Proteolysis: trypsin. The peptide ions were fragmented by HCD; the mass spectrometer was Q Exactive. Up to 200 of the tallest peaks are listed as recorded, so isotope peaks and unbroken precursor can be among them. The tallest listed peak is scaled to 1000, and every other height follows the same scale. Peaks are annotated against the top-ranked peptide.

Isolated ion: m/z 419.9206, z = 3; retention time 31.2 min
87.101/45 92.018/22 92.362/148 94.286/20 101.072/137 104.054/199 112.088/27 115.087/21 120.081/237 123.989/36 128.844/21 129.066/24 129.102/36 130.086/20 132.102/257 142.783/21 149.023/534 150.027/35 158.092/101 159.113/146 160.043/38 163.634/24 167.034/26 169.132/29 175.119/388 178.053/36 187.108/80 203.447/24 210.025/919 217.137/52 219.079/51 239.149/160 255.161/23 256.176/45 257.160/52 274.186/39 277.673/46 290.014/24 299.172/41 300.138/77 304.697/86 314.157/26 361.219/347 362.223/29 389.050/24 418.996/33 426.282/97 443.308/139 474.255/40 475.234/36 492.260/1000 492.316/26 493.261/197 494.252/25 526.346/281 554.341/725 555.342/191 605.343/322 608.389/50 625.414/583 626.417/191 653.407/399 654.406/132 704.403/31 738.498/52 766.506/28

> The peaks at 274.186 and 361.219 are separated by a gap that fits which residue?
It works out to 87.033, which fits serine (S) (residue mass 87.032).

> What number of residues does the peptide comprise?
Number of residues: 11.

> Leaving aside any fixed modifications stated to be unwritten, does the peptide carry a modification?
None to report.

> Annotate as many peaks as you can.
175.119 y1, 274.186 y2, 361.219 y3, 492.260 y4, 605.343 y5, 256.176 b2, 426.282 b4, 554.341 b5, 277.673 b5²⁺, 653.407 b6, 158.092 y1-NH3, 257.160 y2-NH3, 475.234 y4-NH3, 239.149 b2-NH3, 526.346 a5, 625.414 a6, 159.113 SV-CO internal, 187.108 SV internal, 219.079 MS internal, 299.172 IGQ internal, 101.072 immonium Q, 104.054 immonium M, 112.088 immonium R-NH3, 362.223 y3+i, 493.261 y4+i, 555.342 b5+i, 626.417 a6+i, 654.406 b6+i

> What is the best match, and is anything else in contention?
  VRIGQVIMSVR - 0.99